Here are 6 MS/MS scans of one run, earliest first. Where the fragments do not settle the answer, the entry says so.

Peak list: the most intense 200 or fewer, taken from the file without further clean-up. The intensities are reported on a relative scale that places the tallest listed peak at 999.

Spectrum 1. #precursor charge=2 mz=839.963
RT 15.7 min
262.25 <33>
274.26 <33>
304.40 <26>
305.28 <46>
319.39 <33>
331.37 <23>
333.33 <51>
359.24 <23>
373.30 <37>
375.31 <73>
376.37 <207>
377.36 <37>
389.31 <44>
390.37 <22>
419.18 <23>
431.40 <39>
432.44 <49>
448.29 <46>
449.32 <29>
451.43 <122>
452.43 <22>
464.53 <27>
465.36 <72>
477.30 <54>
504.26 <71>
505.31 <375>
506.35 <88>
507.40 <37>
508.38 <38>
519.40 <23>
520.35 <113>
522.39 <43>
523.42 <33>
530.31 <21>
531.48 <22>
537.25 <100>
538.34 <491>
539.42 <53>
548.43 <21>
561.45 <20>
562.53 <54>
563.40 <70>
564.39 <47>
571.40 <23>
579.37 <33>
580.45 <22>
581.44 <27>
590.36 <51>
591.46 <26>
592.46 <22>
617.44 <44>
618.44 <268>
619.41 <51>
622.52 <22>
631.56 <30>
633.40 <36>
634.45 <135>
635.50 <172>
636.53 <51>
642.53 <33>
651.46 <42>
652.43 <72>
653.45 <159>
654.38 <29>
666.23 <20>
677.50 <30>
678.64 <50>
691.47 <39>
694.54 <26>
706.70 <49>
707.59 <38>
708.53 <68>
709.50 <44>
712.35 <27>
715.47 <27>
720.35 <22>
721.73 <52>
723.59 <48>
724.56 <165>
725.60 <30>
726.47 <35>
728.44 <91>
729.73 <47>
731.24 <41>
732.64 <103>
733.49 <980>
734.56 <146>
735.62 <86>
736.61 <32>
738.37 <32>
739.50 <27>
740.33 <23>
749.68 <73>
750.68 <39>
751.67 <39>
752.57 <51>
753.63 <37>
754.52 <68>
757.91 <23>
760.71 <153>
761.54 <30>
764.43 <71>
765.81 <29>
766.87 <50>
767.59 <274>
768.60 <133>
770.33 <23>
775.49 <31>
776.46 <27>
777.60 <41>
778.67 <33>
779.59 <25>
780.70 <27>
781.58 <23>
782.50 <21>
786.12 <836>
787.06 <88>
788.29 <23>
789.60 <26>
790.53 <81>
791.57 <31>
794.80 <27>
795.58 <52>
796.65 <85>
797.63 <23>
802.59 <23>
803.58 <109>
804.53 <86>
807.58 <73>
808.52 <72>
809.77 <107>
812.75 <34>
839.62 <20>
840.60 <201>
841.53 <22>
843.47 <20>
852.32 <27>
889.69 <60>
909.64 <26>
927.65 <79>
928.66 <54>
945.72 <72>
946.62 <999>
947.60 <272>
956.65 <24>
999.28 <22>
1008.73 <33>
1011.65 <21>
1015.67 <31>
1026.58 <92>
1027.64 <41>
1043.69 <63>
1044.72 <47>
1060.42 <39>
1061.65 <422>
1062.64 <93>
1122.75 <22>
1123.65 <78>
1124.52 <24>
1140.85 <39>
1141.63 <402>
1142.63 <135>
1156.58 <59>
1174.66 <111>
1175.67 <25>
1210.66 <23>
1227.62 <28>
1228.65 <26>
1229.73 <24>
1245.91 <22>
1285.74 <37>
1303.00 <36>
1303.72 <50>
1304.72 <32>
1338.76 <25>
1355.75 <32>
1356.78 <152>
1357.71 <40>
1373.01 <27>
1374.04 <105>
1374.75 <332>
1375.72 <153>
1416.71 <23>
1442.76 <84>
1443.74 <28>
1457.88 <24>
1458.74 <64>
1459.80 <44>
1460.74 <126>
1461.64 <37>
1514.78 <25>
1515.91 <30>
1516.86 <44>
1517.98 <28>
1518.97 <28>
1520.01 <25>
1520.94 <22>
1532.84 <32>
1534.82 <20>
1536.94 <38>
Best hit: [iTRAQ8plex]-AEIN[Deamidated]GHVDSK[iTRAQ8plex]
Posterior probability: 99%
Residues the ladder does not order: none
Interpreted peaks:
- y6+, 946.62
- b4+, 733.49
- y2+, 538.34
- y7+, 1061.65
- b8+, 1141.63
- b2+, 505.31
- y6+ isotope, 947.60
- b3+, 618.44
- b1+, 376.37
- y3-H2O+, 635.50
- y3+, 653.45
- b8+ isotope, 1142.63
- y1+, 451.43
- y2-H2O+, 520.35
- y8+, 1174.66
- y7+ isotope, 1062.64
- b7+, 1026.58
- b2+ isotope, 506.35
- b5+, 790.53
- b6+, 927.65
- b8-H2O+, 1123.65
- y2+ isotope, 539.42
- y3-H2O+ isotope, 636.53
- y4+, 752.57
- b3+ isotope, 619.41
- y9+, 1303.72
- b7+ isotope, 1027.64
- y9-H2O+, 1285.74
- b1+ isotope, 377.36
- y9+ isotope, 1304.72
- b5+ isotope, 791.57
- y3+ isotope, 654.38
- b4-H2O+, 715.47
- y8+ isotope, 1175.67
- b8-H2O+ isotope, 1124.52
- b9-H2O+, 1210.66
- y1+ isotope, 452.43

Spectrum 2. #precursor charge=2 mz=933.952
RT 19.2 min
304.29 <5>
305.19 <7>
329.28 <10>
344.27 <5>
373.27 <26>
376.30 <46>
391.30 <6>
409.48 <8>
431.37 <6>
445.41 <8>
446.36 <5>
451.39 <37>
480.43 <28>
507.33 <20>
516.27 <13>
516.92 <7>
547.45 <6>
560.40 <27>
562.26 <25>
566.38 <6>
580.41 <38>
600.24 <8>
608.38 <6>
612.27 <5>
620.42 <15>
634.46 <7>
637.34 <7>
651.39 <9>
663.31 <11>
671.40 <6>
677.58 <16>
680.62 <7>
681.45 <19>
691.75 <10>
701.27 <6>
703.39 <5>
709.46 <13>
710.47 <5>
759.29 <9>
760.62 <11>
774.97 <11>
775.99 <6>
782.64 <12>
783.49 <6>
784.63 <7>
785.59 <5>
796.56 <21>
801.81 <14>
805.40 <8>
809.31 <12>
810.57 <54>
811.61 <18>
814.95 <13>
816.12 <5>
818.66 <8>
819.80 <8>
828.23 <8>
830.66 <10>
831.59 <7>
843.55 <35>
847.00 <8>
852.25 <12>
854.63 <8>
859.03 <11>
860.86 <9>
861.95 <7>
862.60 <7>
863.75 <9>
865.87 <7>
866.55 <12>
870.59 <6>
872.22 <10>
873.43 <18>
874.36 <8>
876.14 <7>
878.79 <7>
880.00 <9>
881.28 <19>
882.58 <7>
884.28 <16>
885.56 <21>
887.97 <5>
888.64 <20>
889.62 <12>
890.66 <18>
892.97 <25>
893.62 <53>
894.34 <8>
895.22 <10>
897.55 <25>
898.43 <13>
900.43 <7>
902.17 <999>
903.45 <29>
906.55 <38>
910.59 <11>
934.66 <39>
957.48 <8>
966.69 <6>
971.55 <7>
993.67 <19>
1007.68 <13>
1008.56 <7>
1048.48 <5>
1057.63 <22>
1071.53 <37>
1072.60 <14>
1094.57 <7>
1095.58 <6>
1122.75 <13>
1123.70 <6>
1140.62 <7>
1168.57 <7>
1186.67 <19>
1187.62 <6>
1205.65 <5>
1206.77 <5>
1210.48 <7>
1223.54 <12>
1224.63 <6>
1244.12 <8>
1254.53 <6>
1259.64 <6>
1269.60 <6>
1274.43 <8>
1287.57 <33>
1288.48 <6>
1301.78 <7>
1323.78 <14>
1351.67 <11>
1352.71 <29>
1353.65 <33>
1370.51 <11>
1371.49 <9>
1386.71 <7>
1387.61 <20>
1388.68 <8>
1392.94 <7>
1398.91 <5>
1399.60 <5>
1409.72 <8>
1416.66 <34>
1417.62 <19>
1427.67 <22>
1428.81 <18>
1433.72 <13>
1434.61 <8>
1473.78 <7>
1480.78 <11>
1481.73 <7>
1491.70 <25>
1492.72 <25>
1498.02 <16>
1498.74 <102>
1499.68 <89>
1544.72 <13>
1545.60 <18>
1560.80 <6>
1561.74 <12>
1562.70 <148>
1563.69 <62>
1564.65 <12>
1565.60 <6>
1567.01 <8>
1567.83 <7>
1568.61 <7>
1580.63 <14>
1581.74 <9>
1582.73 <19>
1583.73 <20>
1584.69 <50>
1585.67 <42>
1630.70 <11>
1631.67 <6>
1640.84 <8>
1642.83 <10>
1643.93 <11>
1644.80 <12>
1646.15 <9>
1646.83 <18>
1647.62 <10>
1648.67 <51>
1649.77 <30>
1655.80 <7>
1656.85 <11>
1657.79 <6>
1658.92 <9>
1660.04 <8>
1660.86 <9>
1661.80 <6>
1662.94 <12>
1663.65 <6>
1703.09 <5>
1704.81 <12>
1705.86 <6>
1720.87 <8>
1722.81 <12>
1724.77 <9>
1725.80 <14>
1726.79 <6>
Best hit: [iTRAQ8plex]-ASW[Dioxidation]EM[Oxidation]NSEEK[iTRAQ8plex]
Posterior probability: 40%
Interpreted peaks:
- b4+, 810.57
- y5-NH3+, 893.62
- b1+, 376.30
- y2+, 580.41
- y1+, 451.39
- b6+, 1071.53
- b9+, 1416.66
- b8+, 1287.57
- y9+, 1491.70
- y9+ isotope, 1492.72
- y6+, 1057.63
- y4+, 796.56
- y8-NH3+, 1387.61
- b9+ isotope, 1417.62
- b4+ isotope, 811.61
- b6+ isotope, 1072.60
- y8-NH3+ isotope, 1388.68
- b8+ isotope, 1288.48

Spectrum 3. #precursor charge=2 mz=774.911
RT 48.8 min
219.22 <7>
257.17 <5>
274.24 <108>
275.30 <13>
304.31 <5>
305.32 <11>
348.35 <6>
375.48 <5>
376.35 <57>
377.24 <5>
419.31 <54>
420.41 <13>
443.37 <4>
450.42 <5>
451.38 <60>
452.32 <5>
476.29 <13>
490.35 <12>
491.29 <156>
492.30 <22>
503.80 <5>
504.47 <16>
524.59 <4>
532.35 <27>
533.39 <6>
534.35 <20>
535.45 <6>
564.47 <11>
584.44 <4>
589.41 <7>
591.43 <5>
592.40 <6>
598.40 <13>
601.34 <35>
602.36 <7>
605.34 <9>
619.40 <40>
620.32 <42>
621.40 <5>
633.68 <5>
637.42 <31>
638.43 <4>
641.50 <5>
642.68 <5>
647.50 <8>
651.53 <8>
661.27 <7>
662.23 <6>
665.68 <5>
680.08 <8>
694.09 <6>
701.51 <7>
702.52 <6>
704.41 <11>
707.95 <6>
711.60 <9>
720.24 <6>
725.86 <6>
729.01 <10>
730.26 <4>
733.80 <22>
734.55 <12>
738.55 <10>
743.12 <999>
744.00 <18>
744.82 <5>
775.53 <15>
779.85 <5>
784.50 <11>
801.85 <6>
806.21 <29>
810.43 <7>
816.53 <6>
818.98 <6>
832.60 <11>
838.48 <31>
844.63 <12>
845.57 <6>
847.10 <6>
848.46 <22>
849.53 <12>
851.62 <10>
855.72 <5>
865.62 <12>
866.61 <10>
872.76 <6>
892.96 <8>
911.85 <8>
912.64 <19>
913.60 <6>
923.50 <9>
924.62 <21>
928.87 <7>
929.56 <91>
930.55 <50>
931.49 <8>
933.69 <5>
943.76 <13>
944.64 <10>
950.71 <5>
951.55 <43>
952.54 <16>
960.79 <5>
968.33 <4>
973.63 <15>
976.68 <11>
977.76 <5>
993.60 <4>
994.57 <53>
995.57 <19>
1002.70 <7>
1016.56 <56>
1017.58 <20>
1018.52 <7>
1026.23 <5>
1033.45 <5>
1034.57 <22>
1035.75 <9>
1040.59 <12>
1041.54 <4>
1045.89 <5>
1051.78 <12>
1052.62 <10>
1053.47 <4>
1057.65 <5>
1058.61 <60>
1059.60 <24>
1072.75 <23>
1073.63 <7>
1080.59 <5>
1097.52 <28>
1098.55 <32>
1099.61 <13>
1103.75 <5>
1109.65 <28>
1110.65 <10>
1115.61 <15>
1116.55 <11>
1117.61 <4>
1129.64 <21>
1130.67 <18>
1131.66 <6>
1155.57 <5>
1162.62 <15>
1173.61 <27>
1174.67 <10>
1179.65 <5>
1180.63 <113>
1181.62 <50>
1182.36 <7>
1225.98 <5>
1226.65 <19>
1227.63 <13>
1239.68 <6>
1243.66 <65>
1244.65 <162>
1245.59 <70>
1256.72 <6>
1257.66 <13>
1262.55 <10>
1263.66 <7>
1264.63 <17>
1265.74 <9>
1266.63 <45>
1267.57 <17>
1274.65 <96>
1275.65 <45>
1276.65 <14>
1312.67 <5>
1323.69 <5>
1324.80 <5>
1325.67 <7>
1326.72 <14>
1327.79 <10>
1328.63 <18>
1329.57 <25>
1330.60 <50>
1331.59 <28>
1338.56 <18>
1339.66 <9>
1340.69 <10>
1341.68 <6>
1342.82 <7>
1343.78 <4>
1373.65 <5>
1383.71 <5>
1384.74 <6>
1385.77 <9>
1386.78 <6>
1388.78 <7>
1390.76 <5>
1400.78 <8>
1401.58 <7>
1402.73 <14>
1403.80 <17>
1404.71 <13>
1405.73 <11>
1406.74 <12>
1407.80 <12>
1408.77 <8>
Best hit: [iTRAQ8plex]-ADEW[Dioxidation]LM[Oxidation]K[iTRAQ8plex]
Posterior probability: 40%
Interpreted peaks:
- b2+, 491.29
- y4+, 929.56
- y5+, 1058.61
- y1+, 451.38
- b1+, 376.35
- y4+ isotope, 930.55
- b5+, 951.55
- b3+, 620.32
- b6+, 1098.55
- b4+, 838.48
- y6+, 1173.61
- y5+ isotope, 1059.60
- b2+ isotope, 492.30
- b5+ isotope, 952.54
- b6+ isotope, 1099.61
- y6+ isotope, 1174.67
- b1+ isotope, 377.24
- y1+ isotope, 452.32
- b3+ isotope, 621.40

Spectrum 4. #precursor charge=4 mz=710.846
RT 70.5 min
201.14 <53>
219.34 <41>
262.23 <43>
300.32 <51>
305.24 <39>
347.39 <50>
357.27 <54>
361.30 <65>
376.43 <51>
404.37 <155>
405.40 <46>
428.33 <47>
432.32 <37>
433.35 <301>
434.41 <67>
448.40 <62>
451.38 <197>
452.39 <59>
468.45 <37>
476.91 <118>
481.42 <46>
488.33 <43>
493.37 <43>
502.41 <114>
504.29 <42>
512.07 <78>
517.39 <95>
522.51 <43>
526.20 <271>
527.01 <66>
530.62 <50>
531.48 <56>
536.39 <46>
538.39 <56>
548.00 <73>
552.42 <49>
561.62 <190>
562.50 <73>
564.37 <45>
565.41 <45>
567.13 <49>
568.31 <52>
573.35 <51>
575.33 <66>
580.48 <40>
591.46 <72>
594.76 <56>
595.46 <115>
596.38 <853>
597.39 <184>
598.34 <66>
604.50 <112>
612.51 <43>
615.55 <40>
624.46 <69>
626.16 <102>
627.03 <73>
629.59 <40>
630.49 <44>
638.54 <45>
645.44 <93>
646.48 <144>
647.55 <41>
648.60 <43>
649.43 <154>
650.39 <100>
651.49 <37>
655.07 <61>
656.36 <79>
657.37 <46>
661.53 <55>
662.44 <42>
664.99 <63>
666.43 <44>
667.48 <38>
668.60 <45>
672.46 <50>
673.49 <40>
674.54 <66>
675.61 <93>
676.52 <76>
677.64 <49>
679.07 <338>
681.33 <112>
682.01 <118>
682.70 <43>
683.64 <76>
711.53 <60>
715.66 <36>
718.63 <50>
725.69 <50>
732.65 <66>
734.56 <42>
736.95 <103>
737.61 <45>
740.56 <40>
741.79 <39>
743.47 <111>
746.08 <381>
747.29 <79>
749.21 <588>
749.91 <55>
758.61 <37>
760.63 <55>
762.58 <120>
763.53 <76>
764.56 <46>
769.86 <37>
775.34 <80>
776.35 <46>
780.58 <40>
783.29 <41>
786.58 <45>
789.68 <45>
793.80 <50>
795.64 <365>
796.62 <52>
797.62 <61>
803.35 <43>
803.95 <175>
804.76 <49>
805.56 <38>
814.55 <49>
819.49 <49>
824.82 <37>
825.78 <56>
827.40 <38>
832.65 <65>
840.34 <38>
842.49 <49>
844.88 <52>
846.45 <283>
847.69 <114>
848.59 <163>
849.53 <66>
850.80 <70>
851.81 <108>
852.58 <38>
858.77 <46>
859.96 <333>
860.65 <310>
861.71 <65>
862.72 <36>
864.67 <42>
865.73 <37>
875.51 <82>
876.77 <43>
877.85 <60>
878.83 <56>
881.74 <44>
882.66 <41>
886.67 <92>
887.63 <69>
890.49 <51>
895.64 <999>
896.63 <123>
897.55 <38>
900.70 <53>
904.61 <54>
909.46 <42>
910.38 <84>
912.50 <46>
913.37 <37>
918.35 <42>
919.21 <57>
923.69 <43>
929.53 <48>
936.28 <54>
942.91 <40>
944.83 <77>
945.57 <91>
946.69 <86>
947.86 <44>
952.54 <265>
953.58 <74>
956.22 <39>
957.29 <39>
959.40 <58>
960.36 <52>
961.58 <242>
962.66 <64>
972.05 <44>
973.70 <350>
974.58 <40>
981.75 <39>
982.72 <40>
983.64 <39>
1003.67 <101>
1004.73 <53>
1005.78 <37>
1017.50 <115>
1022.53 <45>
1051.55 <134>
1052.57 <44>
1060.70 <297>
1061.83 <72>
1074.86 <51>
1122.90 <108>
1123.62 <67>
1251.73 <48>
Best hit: [iTRAQ8plex]-QYPW[Oxidation]GVAEVENGEHC[Carbamidomethyl]DFTILR
Posterior probability: 45%
Alternative assignments: [iTRAQ8plex]-QYP[Oxidation]WGVAEVENGEHC[Carbamidomethyl]DFTILR (confidence 30%)
Interpreted peaks, taking the likeliest candidate:
- y15++, 895.64
- b2+, 596.38
- y19+++, 749.21
- y12++, 746.08
- y13++, 795.64
- y17++, 973.70
- y14++, 859.96
- b1+, 433.35
- b5+, 952.54
- b2+ isotope, 597.39
- y5+, 649.43
- b6+, 1051.55
- b5++, 476.91
- y4+, 502.41
- y11++, 681.33
- y12-H2O++, 736.95
- b5+ isotope, 953.58
- b1+ isotope, 434.41
- b8+, 1251.73
- b6+ isotope, 1052.57

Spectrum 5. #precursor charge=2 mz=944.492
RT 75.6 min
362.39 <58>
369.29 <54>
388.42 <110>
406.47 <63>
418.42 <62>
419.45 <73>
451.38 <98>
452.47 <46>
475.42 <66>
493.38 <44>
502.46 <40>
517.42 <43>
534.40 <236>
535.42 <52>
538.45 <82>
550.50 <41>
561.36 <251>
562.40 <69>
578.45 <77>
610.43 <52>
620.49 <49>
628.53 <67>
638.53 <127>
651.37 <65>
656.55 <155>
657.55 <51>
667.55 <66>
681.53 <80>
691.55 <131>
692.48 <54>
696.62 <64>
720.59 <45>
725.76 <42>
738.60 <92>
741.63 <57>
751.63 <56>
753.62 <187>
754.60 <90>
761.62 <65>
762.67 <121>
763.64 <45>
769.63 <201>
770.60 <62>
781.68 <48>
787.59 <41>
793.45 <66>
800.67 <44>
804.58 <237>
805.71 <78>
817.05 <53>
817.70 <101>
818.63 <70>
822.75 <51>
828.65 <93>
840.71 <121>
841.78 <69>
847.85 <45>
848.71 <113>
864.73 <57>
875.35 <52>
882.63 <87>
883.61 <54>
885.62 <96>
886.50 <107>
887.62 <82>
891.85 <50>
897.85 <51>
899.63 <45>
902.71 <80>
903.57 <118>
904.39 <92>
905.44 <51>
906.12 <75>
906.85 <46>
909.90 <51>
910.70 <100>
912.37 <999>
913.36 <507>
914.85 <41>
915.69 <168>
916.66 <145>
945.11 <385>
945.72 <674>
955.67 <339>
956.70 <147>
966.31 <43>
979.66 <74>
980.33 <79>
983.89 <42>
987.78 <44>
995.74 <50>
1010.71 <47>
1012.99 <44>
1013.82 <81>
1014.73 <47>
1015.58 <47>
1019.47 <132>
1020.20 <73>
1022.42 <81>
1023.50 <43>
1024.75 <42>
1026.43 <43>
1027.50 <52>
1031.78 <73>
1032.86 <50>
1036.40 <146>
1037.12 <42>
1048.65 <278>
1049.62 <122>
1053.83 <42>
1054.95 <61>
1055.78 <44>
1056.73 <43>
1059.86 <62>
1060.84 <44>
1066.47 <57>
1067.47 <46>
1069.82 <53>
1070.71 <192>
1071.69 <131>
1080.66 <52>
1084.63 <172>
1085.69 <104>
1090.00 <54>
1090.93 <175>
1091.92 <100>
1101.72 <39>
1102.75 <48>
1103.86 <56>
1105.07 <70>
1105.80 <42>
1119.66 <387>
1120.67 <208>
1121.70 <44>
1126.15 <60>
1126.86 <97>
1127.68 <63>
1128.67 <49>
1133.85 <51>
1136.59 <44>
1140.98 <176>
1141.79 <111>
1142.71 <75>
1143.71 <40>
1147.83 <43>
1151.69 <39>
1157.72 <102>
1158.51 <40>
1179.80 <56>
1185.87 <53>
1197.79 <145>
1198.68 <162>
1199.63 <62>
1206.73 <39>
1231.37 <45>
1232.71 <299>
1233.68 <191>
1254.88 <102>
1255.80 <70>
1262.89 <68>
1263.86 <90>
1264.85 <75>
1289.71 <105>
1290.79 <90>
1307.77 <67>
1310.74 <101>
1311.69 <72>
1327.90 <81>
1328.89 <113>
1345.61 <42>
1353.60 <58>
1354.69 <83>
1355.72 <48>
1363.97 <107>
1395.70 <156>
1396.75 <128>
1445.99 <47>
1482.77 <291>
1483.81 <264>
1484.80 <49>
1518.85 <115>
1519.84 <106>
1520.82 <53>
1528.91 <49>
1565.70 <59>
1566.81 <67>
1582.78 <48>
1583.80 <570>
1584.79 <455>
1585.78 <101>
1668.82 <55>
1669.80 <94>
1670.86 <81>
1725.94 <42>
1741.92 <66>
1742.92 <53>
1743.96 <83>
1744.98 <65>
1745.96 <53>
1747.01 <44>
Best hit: [iTRAQ8plex]-TSYLADEILW[Dioxidation]GQR
Posterior probability: 90%
Residues the ladder does not order: G11-R13
Interpreted peaks:
- y9+, 1119.66
- b6+, 955.67
- y10+, 1232.71
- y12+, 1482.77
- y8+, 1048.65
- y12+ isotope, 1483.81
- y4-NH3+, 561.36
- y6+, 804.58
- y9+ isotope, 1120.67
- b4+, 769.63
- y10+ isotope, 1233.68
- b7+, 1084.63
- y11+, 1395.70
- b3+, 656.55
- b6+ isotope, 956.70
- b8+, 1197.79
- y5+, 691.55
- y11+ isotope, 1396.75
- b3-H2O+, 638.53
- y8+ isotope, 1049.62
- b5+, 840.71
- b7+ isotope, 1085.69
- b9+, 1310.74
- y6+ isotope, 805.71
- y4+, 578.45
- b9+ isotope, 1311.69
- b5+ isotope, 841.78
- y4-NH3+ isotope, 562.40
- a3+, 628.53
- b2-H2O+, 475.42
- b1+, 406.47
- b4+ isotope, 770.60
- a4+, 741.63
- b4-H2O+, 751.63
- b8-H2O+, 1179.80
- y5+ isotope, 692.48
- b3+ isotope, 657.55
- b10+, 1528.91
- b2+, 493.38
- y9-H2O+, 1101.72

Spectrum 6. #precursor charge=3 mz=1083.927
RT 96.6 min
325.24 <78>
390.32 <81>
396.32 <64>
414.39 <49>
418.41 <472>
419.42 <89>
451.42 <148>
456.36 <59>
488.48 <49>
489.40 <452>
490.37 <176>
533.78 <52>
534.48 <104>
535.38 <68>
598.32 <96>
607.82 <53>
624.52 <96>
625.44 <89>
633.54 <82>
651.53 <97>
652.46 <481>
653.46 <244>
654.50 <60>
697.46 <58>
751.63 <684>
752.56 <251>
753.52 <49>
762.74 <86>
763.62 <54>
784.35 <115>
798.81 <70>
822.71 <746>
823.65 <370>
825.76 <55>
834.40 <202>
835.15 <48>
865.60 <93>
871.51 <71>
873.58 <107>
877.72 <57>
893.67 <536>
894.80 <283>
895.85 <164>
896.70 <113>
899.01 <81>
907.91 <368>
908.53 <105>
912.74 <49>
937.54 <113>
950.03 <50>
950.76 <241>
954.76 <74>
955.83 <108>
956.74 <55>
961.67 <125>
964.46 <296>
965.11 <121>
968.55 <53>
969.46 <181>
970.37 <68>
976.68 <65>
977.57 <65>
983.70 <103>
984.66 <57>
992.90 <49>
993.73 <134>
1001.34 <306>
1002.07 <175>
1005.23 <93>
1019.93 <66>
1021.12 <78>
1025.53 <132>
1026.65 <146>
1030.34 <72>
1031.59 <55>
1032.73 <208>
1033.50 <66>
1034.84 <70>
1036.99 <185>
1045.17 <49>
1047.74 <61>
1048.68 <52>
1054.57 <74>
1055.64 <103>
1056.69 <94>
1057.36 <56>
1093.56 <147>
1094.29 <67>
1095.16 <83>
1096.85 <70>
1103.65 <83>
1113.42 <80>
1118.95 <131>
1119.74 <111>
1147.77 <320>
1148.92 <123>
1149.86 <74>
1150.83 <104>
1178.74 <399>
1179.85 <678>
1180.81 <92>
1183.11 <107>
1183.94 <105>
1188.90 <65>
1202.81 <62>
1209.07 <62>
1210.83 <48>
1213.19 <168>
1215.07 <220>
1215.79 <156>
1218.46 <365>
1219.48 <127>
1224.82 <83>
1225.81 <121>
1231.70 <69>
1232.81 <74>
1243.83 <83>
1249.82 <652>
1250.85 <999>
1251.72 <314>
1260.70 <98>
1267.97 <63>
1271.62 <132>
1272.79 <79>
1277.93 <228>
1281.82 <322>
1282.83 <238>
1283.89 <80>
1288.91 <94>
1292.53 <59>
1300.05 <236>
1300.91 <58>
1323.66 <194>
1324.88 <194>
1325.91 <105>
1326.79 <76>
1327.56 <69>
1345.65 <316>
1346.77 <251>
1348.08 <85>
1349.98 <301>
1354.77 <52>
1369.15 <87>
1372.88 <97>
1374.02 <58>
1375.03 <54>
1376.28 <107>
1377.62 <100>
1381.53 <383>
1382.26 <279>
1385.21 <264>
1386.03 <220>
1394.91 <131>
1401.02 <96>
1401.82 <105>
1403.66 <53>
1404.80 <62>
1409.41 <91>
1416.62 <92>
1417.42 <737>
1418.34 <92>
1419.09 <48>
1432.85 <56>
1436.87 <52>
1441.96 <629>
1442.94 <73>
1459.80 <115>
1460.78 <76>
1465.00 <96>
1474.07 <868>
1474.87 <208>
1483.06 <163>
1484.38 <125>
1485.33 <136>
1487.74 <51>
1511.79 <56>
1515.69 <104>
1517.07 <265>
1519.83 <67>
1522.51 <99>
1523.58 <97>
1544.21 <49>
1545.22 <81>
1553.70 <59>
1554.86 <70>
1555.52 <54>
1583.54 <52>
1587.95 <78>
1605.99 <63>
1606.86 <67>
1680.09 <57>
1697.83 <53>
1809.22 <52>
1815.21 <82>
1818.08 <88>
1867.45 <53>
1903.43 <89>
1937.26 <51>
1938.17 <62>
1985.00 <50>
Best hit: [iTRAQ8plex]-LAYVAAGDLAPINAFIGGLAAQEVM[Oxidation]K[iTRAQ8plex] + a sodium ion in place of a proton (+21.982 Da) (site open)
Posterior probability: 90%
Interpreted peaks:
- b5+, 822.71
- b4+, 751.63
- b10+, 1249.82
- b12-H2O+, 1441.96
- b6+, 893.67
- b3+, 652.46
- b1+, 418.41
- b2+, 489.40
- b9+, 1178.74
- y24++, 1381.53
- b5+ isotope, 823.65
- y10+, 1345.65
- y16++, 1001.34
- b6+ isotope, 894.80
- b4+ isotope, 752.56
- b3+ isotope, 653.46
- b7+, 950.76
- y23++, 1300.05
- y21++, 1215.07
- y17++, 1036.99
- b2+ isotope, 490.37
- y1+, 451.42
- y19++, 1150.83
- y2+, 598.32
- a3+, 624.52
- y9+, 1288.91
- a6+, 865.60
- b1+ isotope, 419.42
- a1+, 390.32
- y12-H2O+, 1587.95
- b12-H2O+ isotope, 1442.94
- y12+ isotope, 1606.86
- y5+, 976.68
- y12+, 1605.99
- y3+, 697.46

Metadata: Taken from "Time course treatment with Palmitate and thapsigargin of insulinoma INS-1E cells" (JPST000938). Source organism: Rattus rattus. Experimental condition: material: INS-1E insulinoma cells; strain: INS-1E. The peptides result from digestion with trypsin. Data were collected with CID fragmentation on LTQ Orbitrap Velos. The fragment scans are low resolution (about ±0.5 m/z).